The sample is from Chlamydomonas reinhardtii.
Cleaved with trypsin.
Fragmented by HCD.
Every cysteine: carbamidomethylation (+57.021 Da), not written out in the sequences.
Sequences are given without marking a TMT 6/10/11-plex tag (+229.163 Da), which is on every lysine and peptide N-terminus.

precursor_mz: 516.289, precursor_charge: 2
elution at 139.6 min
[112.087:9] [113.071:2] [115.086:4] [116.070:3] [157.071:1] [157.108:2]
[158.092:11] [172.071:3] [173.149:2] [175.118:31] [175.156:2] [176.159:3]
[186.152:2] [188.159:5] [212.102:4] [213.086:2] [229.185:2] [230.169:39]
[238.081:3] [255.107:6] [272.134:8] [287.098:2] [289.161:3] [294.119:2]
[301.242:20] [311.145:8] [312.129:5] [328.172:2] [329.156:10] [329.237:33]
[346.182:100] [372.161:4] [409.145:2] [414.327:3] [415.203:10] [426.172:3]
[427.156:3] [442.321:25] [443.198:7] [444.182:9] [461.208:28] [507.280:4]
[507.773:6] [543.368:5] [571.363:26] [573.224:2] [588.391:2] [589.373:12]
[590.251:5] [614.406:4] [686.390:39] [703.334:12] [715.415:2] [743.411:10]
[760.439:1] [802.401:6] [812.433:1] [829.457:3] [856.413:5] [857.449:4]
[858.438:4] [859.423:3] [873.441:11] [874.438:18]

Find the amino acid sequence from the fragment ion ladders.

Neutral precursor mass: 1030.563 Da, from m/z 516.289 at charge 2+.

y ions, from the C-terminus, starting at water plus a proton (19.018):
y1 175.118: +156.100 = R
y2 289.161: +114.043 = N
y3 346.182: +57.021 = G
y4 461.208: +115.026 = a gap consistent with D
y5 590.251: +129.043 = E
y6 703.334: +113.083 = L/I
Difference between MH+ and the last y ion: 328.24 = V with the terminal +229.16

b-ion ladder, read starting at the N-terminus, from a single proton (1.007):
b1 329.237: +328.230 = V with the terminal +229.16
b2 442.321: +113.084 = L/I
b3 571.363: +129.042 = E
b4 686.390: +115.027 = a gap consistent with D
b5 743.411: +57.021 = G
b6 857.449: +114.038 = N
The whole peptide (MH+ - H2O) lies 156.11 above the last b ion, matching R

Sequence with mass gaps: VLE[115.027]GNR. L = Leu or Ile.

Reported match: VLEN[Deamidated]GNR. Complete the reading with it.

115.027 Da is N[Deamidated], whose residues add up to 115.027.
Total: 1030.561 Da calculated, 1030.563 Da from the precursor.

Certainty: 0.99
Peak identities: 175.118 (y1), 289.161 (y2), 346.182 (y3), 461.208 (y4), 590.251 (y5), 703.334 (y6), 329.237 (b1), 442.321 (b2), 571.363 (b3), 686.390 (b4), 743.411 (b5), 857.449 (b6), 157.108 (y1-H2O), 158.092 (y1-NH3), 272.134 (y2-NH3), 328.172 (y3-H2O), 329.156 (y3-NH3), 443.198 (y4-H2O), 444.182 (y4-NH3), 573.224 (y5-NH3), 301.242 (a1), 414.327 (a2), 543.368 (a3), 715.415 (a5), 829.457 (a6), 507.280 (prec-H2O^2), 507.773 (prec-NH3^2), 172.071 (internal-GN), 287.098 (internal-N[Deamidated]GN), 112.087 (R-NH3 immonium), 230.169 (cleaved tag)